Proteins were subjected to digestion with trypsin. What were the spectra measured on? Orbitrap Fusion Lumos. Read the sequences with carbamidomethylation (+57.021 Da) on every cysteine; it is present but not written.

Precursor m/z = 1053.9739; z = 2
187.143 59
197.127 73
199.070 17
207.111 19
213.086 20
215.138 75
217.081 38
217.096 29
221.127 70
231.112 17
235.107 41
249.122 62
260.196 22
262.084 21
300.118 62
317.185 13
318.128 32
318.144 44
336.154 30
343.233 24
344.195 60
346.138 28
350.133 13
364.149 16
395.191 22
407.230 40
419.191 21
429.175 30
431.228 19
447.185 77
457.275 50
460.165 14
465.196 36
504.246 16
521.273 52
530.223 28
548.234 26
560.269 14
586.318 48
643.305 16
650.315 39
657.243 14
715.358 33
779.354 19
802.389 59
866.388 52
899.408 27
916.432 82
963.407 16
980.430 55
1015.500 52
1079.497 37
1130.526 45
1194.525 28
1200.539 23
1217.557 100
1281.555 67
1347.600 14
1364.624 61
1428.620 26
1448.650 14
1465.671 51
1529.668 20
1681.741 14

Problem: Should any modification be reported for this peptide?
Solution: Affirmative: oxidation on M16.

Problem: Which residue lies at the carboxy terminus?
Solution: Lysine (K).

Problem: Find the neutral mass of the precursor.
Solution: First m/z − 1.00728, then × 2: 2105.933 Da.

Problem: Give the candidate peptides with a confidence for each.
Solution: {"ITFSETFSDVNSEENM[+15.9949]IK": "99%"}

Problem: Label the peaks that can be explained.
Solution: 260.20 (y2) | 407.23 (y3) | 521.27 (y4) | 650.32 (y5) | 779.35 (y6) | 866.39 (y7) | 980.43 (y8) | 1079.50 (y9) | 1194.53 (y10) | 1281.56 (y11) | 1428.62 (y12) | 1529.67 (y13) | 215.14 (b2) | 343.23 (y3-CH4SO) | 457.28 (y4-CH4SO) | 504.25 (y4-NH3) | 586.32 (y5-CH4SO) | 715.36 (y6-CH4SO) | 802.39 (y7-CH4SO) | 916.43 (y8-CH4SO) | 963.41 (y8-NH3) | 1015.50 (y9-CH4SO) | 1130.53 (y10-CH4SO) | 1217.56 (y11-CH4SO) | 1364.62 (y12-CH4SO) | 1465.67 (y13-CH4SO) | 1681.74 (y15-CH4SO) | 197.13 (b2-H2O) | 344.20 (b3-H2O) | 431.23 (b4-H2O) | 560.27 (b5-H2O) | 187.14 (a2) | 300.12 (int. SET-H2O) | 318.13 (int. SET) | 318.14 (int. TFS-H2O) | 336.15 (int. TFS) | 346.14 (int. FSE-H2O) | 350.13 (int. FSD) | 364.15 (int. FSE) | 460.17 (int. NSEE) | 465.20 (int. TFSE)

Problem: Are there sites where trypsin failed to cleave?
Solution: No missed cleavages.

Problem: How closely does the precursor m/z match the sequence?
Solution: By calculation the m/z is 1053.9804, which means an error of -6.2 ppm.

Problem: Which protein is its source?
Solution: Spermine/spermidine N-acetyltransferase (Fjoh_3300, A5FEQ7), residues 23 to 40.

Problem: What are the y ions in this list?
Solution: y2, y3, y4, y5, y6, y7, y8, y9, y10, y11, y12 and y13.